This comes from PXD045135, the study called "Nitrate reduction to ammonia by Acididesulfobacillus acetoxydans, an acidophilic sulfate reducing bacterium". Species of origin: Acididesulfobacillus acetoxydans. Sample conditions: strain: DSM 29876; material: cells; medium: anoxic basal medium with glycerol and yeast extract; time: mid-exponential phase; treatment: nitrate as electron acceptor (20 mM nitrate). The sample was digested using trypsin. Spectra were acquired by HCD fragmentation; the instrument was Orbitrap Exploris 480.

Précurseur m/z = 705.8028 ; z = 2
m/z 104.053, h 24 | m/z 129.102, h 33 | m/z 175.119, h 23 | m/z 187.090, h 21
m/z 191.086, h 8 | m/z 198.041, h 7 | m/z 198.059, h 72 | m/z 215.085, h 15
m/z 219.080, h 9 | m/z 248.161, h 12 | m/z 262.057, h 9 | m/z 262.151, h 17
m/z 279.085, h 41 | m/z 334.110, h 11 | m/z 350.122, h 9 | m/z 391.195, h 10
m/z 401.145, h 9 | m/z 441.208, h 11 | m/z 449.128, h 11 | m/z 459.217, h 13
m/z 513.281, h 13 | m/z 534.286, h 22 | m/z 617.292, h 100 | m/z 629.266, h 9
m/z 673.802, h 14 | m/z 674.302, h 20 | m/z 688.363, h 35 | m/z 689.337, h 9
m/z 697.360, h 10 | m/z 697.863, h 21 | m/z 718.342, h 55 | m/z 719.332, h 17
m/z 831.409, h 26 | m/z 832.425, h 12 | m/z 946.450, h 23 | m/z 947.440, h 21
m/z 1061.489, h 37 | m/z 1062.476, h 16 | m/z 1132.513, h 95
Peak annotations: y1 +R (175.119); y2 +S (262.151); y3 +E (391.195); y5 +PE (617.292); y6 +T (718.342); y7 +L (831.409); y8 +D (946.450); y9 +D (1061.489); y10 +A (1132.513); b2 +MM(+15.99) (279.085); b3 +A (350.122); b2-CH4SO (215.085); b6-CH4SO (629.266); parent-CH4SO++ (673.802); M(+15.99)A-CO internal (191.086); M(+15.99)A internal (219.080); M(+15.99)AD internal (334.110); imm. M (104.053); parent-CH4SO++ isotope (674.302)
Proposed sequence: MM(+15.99)ADDLTPEESR
Match probability: 0.70
Other candidates: M(+15.99)MADDLTPEESR, probability 0.25
From protein: Mycofactocin maturase MftC (DEACI_2419, A0A8S0WYZ7) | Protein positions: 220-231 | Species: Acididesulfobacillus acetoxydans | Observed mass: 1409.591 Da